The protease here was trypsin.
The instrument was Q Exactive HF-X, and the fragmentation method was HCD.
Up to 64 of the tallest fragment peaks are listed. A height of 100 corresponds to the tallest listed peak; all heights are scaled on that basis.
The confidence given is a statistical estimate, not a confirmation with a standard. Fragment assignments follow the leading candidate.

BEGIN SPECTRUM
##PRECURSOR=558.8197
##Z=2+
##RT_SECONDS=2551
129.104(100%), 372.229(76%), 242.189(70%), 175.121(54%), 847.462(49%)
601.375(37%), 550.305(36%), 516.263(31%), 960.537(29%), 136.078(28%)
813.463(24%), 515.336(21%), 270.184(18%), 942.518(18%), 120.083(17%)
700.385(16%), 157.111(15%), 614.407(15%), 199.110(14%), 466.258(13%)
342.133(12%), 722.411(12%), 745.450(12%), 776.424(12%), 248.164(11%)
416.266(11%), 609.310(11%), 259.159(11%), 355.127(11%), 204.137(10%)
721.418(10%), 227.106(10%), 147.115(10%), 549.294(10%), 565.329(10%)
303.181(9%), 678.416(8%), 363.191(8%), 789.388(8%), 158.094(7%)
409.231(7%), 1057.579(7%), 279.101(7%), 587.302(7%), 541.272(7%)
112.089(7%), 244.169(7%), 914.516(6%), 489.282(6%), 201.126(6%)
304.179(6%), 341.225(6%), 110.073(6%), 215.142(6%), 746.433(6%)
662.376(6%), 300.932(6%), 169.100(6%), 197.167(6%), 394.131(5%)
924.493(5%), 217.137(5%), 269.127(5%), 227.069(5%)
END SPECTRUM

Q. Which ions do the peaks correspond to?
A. y1 (175.121); y5 (601.375); y8 (960.537); b2 (304.179); b4 (516.263); b5 (587.302); b6 (700.385); b7 (813.463); b8 (942.518); y1-H2O (157.111); y1-NH3 (158.094); a8 (914.516); p-NH3++ (550.305); immonium R-NH3 (112.089); immonium F (120.083)

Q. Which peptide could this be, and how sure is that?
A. RFPDAIIER
Probability: 0.99